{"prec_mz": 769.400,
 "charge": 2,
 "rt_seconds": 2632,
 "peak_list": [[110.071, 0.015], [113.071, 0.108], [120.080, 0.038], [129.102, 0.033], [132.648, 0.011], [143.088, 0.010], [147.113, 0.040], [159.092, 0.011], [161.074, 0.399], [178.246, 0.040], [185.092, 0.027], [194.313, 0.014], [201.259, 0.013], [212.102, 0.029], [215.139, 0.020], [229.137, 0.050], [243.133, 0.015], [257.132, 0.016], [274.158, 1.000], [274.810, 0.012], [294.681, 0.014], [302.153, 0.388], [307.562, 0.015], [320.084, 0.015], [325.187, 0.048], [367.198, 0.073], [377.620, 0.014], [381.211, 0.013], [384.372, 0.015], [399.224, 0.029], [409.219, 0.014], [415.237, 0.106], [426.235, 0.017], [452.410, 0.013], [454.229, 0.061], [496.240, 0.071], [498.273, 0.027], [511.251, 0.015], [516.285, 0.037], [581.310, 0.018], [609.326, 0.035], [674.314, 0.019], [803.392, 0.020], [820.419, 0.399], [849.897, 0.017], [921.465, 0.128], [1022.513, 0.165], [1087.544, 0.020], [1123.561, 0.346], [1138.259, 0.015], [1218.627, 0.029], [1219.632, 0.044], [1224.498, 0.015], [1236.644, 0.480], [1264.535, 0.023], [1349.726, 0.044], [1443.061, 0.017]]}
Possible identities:
1. (+57.02)-MILTTTPNIEGYK (possible, 55%)
2. M(+57.02)ILTTTPNIEGYK (unlikely, 35%)
The peaks do not settle the modification site.
Precursor neutral mass: 1536.785 Da
Peak labels, assuming the first: y1-H2O 129.102, y1 147.113, a1 161.074, int(PN) 212.102, int(LT) 215.139, int(IE) 243.133, a2 274.158, b2 302.153, int(PNI) 325.187, y3 367.198, b3 415.237, int(TPNI) 426.235, int(PNIE) 454.229, y4 496.240, b4-H2O 498.273, int(PNIEG) 511.251, b4 516.285, y5 609.326, int(PNIEGY) 674.314, y7-NH3 803.392, y7 820.419, y8 921.465, y9 1022.513, y10 1123.561, y11-H2O 1218.627, y11 1236.644, y12 1349.726

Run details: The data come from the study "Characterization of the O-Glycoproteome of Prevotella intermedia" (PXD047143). Origin (species): Prevotella intermedia ATCC 25611 = DSM 20706. Protein digestion was performed with trypsin. For these measurements the instrument was Orbitrap Fusion Lumos.